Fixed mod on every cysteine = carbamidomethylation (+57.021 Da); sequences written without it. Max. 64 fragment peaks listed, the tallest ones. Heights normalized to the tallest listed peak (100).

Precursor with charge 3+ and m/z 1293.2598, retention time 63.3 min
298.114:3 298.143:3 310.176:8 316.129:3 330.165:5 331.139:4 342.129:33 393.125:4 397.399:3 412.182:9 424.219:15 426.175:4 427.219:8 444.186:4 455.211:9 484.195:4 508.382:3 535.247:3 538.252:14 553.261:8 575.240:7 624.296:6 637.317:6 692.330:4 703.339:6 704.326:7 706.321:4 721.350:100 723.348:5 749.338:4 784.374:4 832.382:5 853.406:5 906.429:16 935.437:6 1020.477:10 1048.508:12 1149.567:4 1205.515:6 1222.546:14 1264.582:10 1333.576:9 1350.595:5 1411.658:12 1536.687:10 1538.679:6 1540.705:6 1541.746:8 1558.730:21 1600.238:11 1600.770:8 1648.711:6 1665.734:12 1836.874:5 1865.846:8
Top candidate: DKVSLTCMITDFFPEDITVEWQW[+15.9949]NGQPAENYK (90%)
Calculated monoisotopic mass: 3876.7651 Da
Mass error: -1.9 ppm
Share of listed intensity explained: 79%
Bonds covered: 18 of 31
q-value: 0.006
Observed mass: 3876.758 Da
Order taken from the database: D1-M8, P14-I17, T18-V19, G25-Q26, Y31-K32
Identified fragments: 310.176 is y2 | 316.129 is EW internal | 330.165 is ITD internal | 331.139 is QW[+15.9949] internal | 342.129 is PED internal | 393.125 is TCM internal | 412.182 is PAEN internal | 424.219 is y3 | 426.175 is EWQ-H2O internal | 444.186 is EWQ internal | 455.211 is PEDI internal | 535.247 is y4-H2O | 553.261 is y4 | 624.296 is y5 | 703.339 is y6-H2O | 704.326 is y6-NH3 | 706.321 is b12++ | 721.350 is y6 | 832.382 is y7-NH3 | 906.429 is y8 | 935.437 is b8 | 1020.477 is y9 | 1048.508 is b9 | 1149.567 is b10 | 1205.515 is y10-NH3 | 1222.546 is y10 | 1264.582 is b11 | 1333.576 is y11-NH3 | 1350.595 is y11 | 1411.658 is b12 | 1536.687 is y12 | 1540.705 is b13-H2O | 1558.730 is b13 | 1648.711 is y13-NH3 | 1665.734 is y13 | 1865.846 is y15

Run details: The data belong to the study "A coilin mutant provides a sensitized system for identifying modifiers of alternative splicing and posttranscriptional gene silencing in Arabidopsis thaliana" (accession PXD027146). This sample is of Arabidopsis thaliana origin. Recorded for this sample: strain: Col-0; material: seedlings; time: 2 weeks old. Cleaved with trypsin. Run on Q Exactive, fragmented with HCD.